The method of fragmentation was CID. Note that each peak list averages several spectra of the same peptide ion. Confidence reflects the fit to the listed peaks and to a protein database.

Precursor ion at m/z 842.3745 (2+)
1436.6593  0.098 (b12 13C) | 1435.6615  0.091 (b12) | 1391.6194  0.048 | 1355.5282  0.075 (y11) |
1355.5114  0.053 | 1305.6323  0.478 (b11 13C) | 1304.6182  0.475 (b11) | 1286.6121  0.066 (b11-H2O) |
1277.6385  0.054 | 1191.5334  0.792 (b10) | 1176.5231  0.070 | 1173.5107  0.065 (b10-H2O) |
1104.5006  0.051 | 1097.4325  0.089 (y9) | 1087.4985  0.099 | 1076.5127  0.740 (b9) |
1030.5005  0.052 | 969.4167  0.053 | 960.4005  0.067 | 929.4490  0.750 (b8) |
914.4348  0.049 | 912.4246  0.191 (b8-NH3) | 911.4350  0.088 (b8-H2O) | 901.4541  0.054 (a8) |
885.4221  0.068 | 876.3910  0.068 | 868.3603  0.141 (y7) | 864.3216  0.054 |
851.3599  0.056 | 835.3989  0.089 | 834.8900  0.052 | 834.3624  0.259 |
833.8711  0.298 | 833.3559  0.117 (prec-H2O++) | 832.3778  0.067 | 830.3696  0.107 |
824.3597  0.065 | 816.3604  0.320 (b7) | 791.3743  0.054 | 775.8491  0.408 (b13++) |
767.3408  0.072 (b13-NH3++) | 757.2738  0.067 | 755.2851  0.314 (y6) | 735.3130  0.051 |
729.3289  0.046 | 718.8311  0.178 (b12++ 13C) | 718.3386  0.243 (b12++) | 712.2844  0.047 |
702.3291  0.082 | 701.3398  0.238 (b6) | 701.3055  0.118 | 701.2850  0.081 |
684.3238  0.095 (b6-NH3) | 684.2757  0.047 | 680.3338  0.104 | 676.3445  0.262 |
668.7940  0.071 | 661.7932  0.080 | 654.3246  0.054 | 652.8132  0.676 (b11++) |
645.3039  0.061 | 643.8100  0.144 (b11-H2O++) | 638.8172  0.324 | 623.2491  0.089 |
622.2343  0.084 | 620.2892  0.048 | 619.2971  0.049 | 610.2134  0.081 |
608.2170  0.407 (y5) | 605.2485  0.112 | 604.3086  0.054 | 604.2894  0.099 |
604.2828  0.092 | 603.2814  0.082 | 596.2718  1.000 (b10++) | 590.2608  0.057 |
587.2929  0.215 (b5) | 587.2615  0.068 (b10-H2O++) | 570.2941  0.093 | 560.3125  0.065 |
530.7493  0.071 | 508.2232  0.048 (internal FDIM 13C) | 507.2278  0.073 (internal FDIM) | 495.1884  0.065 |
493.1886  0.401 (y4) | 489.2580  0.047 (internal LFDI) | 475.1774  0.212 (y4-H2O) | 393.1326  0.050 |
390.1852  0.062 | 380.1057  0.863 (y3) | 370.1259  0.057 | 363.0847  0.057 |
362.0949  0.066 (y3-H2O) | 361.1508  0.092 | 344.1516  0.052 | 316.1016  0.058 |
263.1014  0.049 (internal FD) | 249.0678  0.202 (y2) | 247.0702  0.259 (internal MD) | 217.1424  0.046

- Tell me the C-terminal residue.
  Aspartate (D)

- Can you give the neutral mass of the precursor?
  With 1.00728 as the proton mass, (m/z − 1.00728) × 2 = 1682.734 Da.

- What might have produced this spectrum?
  VTKEENDLFDIMDD (prob. 99%)

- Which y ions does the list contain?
  y2, y3, y4, y5, y6, y7, y9 and y11.